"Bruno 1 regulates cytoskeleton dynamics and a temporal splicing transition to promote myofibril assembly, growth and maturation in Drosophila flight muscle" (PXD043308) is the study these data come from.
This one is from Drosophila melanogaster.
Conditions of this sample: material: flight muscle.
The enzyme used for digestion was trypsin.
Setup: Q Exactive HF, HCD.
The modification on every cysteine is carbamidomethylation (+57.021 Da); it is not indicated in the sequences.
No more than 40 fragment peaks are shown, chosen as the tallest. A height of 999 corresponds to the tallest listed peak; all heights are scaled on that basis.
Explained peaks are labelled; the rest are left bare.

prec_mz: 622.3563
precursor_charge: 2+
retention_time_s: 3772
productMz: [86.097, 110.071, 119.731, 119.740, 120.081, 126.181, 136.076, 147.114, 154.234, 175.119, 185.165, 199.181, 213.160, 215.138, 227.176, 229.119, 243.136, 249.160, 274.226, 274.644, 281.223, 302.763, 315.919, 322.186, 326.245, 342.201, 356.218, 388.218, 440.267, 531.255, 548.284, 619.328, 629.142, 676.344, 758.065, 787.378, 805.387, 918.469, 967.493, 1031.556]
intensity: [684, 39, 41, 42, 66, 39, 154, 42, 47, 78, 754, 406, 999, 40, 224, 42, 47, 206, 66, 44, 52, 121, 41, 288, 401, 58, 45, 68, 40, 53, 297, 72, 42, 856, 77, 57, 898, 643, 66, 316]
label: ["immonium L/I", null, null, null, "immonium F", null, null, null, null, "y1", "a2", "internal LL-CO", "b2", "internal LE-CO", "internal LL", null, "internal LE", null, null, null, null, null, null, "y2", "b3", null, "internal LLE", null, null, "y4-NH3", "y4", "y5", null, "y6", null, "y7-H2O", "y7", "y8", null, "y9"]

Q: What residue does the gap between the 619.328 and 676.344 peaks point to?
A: Gap: 57.016 | Match: glycine (G) | Residue mass: 57.021

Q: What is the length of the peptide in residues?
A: 11 residues long.

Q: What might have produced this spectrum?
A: VLLLEGAPEFR - 99%

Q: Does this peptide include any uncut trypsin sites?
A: Zero.

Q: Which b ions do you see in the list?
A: b2 and b3.